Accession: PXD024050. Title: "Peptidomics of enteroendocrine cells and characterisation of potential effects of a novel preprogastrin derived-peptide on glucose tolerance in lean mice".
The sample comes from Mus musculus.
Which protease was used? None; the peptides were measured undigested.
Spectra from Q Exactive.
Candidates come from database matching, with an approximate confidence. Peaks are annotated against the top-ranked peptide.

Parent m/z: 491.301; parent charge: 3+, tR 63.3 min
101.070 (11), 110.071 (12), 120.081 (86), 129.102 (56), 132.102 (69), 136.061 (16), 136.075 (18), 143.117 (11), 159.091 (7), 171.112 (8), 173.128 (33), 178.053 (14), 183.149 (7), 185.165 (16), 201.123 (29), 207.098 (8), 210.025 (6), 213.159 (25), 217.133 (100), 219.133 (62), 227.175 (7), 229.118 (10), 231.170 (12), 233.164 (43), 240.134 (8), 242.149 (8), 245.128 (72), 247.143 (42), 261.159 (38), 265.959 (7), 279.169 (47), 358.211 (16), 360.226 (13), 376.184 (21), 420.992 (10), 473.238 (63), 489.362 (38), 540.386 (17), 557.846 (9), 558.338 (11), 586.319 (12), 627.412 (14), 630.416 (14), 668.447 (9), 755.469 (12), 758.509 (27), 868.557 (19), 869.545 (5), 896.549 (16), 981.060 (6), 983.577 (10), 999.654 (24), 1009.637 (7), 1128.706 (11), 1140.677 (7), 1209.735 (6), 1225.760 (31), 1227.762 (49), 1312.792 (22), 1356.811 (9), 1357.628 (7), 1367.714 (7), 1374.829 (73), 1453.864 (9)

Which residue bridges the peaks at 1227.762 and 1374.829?
The distance between the peaks is 147.067, which fits the residue mass of phenylalanine (F), 147.068.

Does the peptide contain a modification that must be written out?
No.

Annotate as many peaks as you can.
101.070 [immonium Q], 120.081 [immonium F], 132.102 [y1], 143.117 [internal-LG-CO], 171.112 [internal-LG], 201.123 [y2-H2O], 217.133 [a2], 219.133 [y2], 229.118 [internal-LD], 233.164 [internal-FL-CO], 242.149 [internal-IQ], 245.128 [b2], 261.159 [internal-FL], 358.211 [b3], 376.184 [internal-FLD], 473.238 [b4], 557.846 [y10++], 586.319 [b5], 630.416 [y6], 758.509 [y7], 868.557 [y8-H2O], 869.545 [y8-NH3], 999.654 [y9], 1140.677 [b10], 1227.762 [y11], 1356.811 [y12-H2O], 1374.829 [y12]

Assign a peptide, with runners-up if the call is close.
PFLDIQKKLGISL
P(correct): 99%
Lower-ranked matches: n/a

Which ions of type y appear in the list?
y1, y2, y6, y7, y9, y10, y11 and y12.

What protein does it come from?
NADH dehydrogenase [ubiquinone] iron-sulfur protein 5 (Ndufs5, Q99LY9), residues 2 to 14.

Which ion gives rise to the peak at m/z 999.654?
Ion: y9. m/z: 999.654. Corresponds to the last 9 residues (IQKKLGISL), charge 1+.